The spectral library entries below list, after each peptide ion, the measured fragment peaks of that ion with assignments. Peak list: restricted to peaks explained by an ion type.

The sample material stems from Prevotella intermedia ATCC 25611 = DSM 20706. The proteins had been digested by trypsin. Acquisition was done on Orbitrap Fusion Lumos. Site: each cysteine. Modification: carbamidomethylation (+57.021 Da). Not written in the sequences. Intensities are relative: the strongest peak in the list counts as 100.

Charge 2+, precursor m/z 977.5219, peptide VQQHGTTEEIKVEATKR
1461.79  100 (y13)
799.93  46 (y14++)
969.02  44 (parent-NH3++)
855.45  41 (y15-NH3++)
968.52  31 (parent-H2O++)
1303.73  28 (y11)
175.12  28 (y1)
1598.85  26 (y14)
1404.77  25 (y12)
944.59  24 (y8)
831.51  21 (y7)
854.95  20 (y15-H2O++)
228.13  20 (b2)
1202.67  20 (y10)
1073.63  19 (y9)
604.34  18 (y5)
475.30  18 (y4)
465.26  16 (a4)
703.41  16 (y6)
356.19  15 (b3)
790.92  15 (y14-H2O++)
493.25  15 (b4)
919.48  15 (y16-NH3++)
863.96  11 (y15++)
110.07  11 (imm. H)
1010.45  10 (b9)
1443.79  9 (y13-H2O)
550.27  8 (b5)
1580.83  8 (y14-H2O)
1726.91  7 (y15)
927.99  7 (y16++)
731.40  6 (y13++)
Chance of being right: 0.99

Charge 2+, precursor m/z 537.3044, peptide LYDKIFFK
86.10  100 (imm. L/I)
136.08  74 (imm. Y)
249.16  59 (a2)
797.46  57 (y6)
129.10  50 (y1-H2O)
960.53  35 (y7)
441.25  29 (y3)
147.11  28 (y1)
120.08  26 (imm. F)
84.08  24 (imm. K-NH3)
480.77  22 (y7++)
130.09  18 (y1-NH3)
294.18  17 (y2)
682.43  17 (y5)
554.34  14 (y4)
520.28  13 (b4)
244.13  10 (int(DK))
504.29  9 (int(DKIF))
780.44  7 (b6)
277.16  7 (b2)
357.22  7 (int(DKI))
633.37  6 (b5)
528.80  5 (parent-NH3++)
261.16  5 (int(IF))
392.18  5 (b3)
Chance of being right: 0.99

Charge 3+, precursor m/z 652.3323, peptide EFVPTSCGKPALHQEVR
790.41  100 (y14++)
949.52  69 (y8)
249.12  53 (a2)
277.12  50 (b2)
643.30  33 (b6-H2O)
527.27  32 (y14+++)
110.07  28 (imm. H)
691.35  28 (y12++)
741.88  26 (y13++)
175.12  19 (y1)
274.19  14 (y2)
259.11  14 (b2-H2O)
668.35  13 (y5)
158.09  13 (y1-NH3)
631.29  13 (int(PTSCGK))
120.08  10 (imm. F)
Chance of being right: 0.99

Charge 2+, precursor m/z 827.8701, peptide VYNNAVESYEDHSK
235.14  100 (a2)
994.41  93 (y8)
1093.48  90 (y9)
136.08  66 (imm. Y)
371.20  55 (y3)
865.37  51 (y7)
300.13  46 (int(NNA))
263.14  41 (b2)
229.09  39 (int(NN))
1164.52  32 (y10)
976.40  31 (y8-H2O)
1392.60  30 (y12)
486.23  29 (y4)
615.27  23 (y5)
278.11  22 (int(YN))
234.15  20 (y2)
545.24  20 (b5-NH3)
1278.56  19 (y11)
1279.56  19 (y11 M+1)
778.33  19 (y6)
225.10  18 (int(HS))
110.07  17 (imm. H)
463.19  17 (int(YNNA))
1375.57  16 (y12-NH3)
392.16  15 (int(YNN))
377.18  14 (b3)
1075.46  14 (y9-H2O)
847.36  14 (y7-H2O)
562.26  14 (b5)
474.20  13 (b4-NH3)
201.10  13 (int(NN-CO))
353.19  12 (y3-H2O)
285.15  12 (int(NAV))
Chance of being right: 0.99

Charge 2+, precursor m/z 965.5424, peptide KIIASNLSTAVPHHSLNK
832.44  100 (y7)
129.10  50 (y1-H2O)
1190.63  37 (y11)
598.33  28 (y5)
461.27  22 (y4)
1103.59  21 (y10)
1688.90  21 (y16)
1504.80  20 (y14)
1575.82  20 (y15)
735.39  17 (y6)
372.18  14 (int(PHH))
261.15  12 (y2)
235.12  12 (int(PH))
110.07  8 (imm. H)
Chance of being right: 0.99